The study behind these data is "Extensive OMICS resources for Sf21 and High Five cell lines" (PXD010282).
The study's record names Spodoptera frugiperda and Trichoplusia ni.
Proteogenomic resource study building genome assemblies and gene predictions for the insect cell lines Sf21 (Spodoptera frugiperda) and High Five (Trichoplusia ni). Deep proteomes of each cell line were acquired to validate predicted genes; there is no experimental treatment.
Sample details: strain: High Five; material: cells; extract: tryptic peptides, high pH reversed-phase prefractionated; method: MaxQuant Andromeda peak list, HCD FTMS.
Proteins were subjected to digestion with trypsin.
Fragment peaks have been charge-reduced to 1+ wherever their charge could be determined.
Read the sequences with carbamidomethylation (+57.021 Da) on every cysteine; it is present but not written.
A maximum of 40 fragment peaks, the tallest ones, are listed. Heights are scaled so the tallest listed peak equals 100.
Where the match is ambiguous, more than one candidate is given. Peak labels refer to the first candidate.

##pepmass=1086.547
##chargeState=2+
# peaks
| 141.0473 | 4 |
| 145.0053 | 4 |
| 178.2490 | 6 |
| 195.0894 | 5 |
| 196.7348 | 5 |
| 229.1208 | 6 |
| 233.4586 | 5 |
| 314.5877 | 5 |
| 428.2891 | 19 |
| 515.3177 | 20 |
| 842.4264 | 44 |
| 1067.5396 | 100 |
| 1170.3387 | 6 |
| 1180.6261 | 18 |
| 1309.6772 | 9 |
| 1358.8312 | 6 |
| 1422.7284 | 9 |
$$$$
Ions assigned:
428.2891  y4
515.3177  y5 +S
842.4264  y8 +PDD
1067.5396  y10 +PQ
1180.6261  y11 +L
1309.6772  y12 +E
1422.7284  y13 +L
229.1208  b2 +VE
Peptide: VELGMGYLELPQPDDSPLAK
Estimated probability: 0.90
Other candidates: none close
Mods: none
Matched intensity: 83%
Bonds covered: 8 of 19